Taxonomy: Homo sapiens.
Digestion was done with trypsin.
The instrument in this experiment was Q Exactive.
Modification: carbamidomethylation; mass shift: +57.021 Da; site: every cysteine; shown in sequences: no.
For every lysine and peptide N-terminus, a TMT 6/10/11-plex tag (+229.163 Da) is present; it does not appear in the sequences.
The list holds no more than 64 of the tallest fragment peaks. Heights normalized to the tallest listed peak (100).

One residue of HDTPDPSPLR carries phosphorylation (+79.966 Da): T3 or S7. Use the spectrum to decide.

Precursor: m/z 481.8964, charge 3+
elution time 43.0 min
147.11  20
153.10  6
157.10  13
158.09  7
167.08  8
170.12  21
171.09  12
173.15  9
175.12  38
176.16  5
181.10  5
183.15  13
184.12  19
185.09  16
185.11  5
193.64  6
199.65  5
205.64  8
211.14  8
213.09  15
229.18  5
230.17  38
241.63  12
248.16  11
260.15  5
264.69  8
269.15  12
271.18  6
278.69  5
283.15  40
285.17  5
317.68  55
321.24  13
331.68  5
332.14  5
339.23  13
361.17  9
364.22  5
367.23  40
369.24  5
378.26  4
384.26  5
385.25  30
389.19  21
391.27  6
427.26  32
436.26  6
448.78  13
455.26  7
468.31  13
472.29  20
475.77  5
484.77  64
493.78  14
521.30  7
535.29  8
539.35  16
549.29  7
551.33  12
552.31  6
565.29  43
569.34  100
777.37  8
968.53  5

Localized to T3: HDT(ph)PDPSPLR. T3 accounts for b3++ at 332.14, y4 at 472.29 and y5 at 569.34, which S7 cannot do.

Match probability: 90%
Fragment annotation:
  157.10 int(PS-CO)
  158.09 y1-NH3
  167.08 int(PS-H2O)
  175.12 y1
  183.15 int(PL-CO)
  184.12 b1++
  185.09 int(PS)
  211.14 int(PL)
  213.09 int(PD)
  230.17 cleaved tag
  241.63 b2++
  271.18 y2-NH3
  283.15 b3-H3PO4++
  285.17 y5++
  331.68 b4-H3PO4++
  332.14 b3++
  339.23 a1
  367.23 b1
  385.25 y3
  389.19 b5-H3PO4++
  455.26 y4-NH3
  472.29 y4
  551.33 y5-H2O
  552.31 y5-NH3
  565.29 b3-H3PO4
  569.34 y5
  777.37 b5-H3PO4